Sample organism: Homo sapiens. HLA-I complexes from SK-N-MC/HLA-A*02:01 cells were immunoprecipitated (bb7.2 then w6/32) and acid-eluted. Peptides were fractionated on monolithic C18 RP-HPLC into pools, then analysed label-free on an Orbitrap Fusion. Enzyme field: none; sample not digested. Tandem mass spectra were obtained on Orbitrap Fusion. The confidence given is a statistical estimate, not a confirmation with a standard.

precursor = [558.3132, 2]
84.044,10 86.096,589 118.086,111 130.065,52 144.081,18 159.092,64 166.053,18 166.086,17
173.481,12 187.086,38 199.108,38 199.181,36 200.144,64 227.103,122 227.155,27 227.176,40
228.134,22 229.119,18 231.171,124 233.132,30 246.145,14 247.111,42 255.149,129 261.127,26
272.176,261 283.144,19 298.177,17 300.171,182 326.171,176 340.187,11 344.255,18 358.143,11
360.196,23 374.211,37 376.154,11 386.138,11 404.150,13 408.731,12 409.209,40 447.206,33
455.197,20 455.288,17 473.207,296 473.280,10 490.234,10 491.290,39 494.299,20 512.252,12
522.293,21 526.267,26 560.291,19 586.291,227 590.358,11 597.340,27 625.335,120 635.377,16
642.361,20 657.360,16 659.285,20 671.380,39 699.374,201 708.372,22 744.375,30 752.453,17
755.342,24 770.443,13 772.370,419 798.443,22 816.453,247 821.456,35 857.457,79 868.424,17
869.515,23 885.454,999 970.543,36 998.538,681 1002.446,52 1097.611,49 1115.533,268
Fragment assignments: b7 = 885.454; b8 = 998.538; L/I immonium = 86.096; b6 = 772.370; PEVM[Oxidation] internal = 473.207; a2 = 272.176; y7 = 816.453; PEVM[Oxidation]I internal = 586.291; PEVM[Oxidation]IL internal = 699.374; b2 = 300.171; PEV internal = 326.171; y2 = 231.171; PE internal = 227.103; b5 = 625.335; y1 = 118.086; a7 = 857.457; W immonium = 159.092; VM[Oxidation] internal = 247.111; IL internal = 227.176; y4 = 491.290; PE-CO internal = 199.108; M[Oxidation]IL internal = 374.211; a8 = 970.543; IL-CO internal = 199.181; b7-CH4SO = 821.456; M[Oxidation]I-CO internal = 233.132; a6 = 744.375; a5 = 597.340; b4 = 526.267; M[Oxidation]I internal = 261.127; VM[Oxidation]I internal = 360.196; y7-H2O = 798.443; b6-CH4SO = 708.372; y3 = 344.255; EV internal = 229.119; y7-CH4SO = 752.453; EVM[Oxidation]-H2O internal = 358.143; LPE internal = 340.187; y5 = 590.358; EVM[Oxidation] internal = 376.154; y4-H2O = 473.280; E-H2O immonium = 84.044
Peptide matches: {"WLPEVM[Oxidation]ILV": "confident"}
PTMs: oxidation on M6 | Molecular formula: C54H86N10O13S | Intensity explained: 82% | Bond coverage: 6 of 8 | Protein match: Alpha- and gamma-adaptin-binding protein p34 (AAGAB, Q6PD74) | Location: 105-113 | Organism: Homo sapiens | Neutral mass: 1114.612 Da